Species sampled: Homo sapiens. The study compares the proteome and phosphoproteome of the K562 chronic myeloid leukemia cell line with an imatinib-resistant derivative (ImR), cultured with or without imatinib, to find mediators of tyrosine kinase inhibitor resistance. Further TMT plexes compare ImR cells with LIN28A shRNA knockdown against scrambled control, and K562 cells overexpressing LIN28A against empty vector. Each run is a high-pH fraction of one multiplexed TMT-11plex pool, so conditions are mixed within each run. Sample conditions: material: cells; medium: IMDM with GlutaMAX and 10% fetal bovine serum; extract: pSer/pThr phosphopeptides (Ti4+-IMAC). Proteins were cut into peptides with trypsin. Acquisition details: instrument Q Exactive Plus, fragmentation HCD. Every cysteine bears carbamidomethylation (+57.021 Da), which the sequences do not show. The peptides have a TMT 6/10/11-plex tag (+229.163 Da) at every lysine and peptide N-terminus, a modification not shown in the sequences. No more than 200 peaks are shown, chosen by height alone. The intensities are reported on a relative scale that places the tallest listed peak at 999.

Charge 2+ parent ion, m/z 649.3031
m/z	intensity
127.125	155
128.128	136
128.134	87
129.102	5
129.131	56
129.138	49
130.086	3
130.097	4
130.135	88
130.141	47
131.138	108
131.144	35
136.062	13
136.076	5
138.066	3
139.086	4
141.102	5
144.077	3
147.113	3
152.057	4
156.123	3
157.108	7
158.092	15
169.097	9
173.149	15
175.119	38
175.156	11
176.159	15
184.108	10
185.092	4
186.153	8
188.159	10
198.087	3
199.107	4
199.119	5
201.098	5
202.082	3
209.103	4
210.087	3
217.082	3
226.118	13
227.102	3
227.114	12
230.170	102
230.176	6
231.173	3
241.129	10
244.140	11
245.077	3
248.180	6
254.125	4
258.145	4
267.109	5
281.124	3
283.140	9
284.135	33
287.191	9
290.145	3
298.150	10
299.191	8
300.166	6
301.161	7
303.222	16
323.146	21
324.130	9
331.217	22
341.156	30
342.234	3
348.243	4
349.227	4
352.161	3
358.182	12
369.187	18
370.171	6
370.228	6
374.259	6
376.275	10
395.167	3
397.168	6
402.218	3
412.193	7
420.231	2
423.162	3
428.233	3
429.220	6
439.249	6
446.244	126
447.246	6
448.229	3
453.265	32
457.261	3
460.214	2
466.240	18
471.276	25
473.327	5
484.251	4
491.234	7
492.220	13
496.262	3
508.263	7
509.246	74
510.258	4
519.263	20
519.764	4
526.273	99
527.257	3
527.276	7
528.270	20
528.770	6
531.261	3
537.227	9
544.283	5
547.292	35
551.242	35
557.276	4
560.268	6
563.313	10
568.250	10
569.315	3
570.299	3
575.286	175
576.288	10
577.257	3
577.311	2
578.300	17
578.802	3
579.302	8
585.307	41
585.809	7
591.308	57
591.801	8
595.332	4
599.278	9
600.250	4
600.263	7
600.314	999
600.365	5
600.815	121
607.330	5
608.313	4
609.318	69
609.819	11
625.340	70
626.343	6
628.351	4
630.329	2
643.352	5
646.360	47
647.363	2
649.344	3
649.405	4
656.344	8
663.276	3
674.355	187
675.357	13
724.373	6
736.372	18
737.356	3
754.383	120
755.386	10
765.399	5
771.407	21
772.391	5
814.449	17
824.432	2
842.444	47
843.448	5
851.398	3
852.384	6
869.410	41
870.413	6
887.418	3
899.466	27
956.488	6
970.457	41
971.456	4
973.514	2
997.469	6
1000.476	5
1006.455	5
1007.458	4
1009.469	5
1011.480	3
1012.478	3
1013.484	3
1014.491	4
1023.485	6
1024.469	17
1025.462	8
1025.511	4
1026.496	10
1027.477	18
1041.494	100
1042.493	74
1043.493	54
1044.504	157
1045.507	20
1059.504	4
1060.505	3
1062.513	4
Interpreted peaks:
mz,ion
175.119,y1
331.217,b1
446.244,b2
575.286,b3
674.355,b4
771.407,b5
842.444,b6
899.466,b7
956.488,b8
157.108,y1-H2O
158.092,y1-NH3
244.140,y2-H3PO4
301.161,y3-H3PO4
358.182,y4-H3PO4
429.220,y5-H3PO4
526.273,y6-H3PO4
625.340,y7-H3PO4
754.383,y8-H3PO4
869.410,y9-H3PO4
428.233,b2-H2O
557.276,b3-H2O
656.344,b4-H2O
824.432,b6-H2O
1025.511,b9-H3PO4
303.222,a1
547.292,a3
646.360,a4
814.449,a6
600.314,precursor-H3PO4 2+
141.102,int PA-CO
169.097,int PA
217.082,int DE-CO
226.118,int PAG
245.077,int DE
283.140,int PAGG
230.170,whole tag
127.125,tag reporter
128.128,tag reporter
128.134,tag reporter
129.131,tag reporter
129.138,tag reporter
130.135,tag reporter
130.141,tag reporter
131.138,tag reporter
131.144,tag reporter
231.173,whole tag isotope
447.246,b2 isotope
527.276,y6-H3PO4 isotope
576.288,b3 isotope
600.815,precursor-H3PO4 2+ isotope
626.343,y7-H3PO4 isotope
647.363,a4 isotope
675.357,b4 isotope
755.386,y8-H3PO4 isotope
843.448,b6 isotope
870.413,y9-H3PO4 isotope
Shortlist: {"TDEVPAGGS(ph)R": "99%"}
Chemical formula: C47[13C]4H86N14[15N]O22P | Error: +0.2 ppm | Cleavages seen: 9 of 9 | Protein match: Probable ATP-dependent RNA helicase DDX41 (DDX41, Q9UJV9) | Position in protein: 13-22 | Organism: Homo sapiens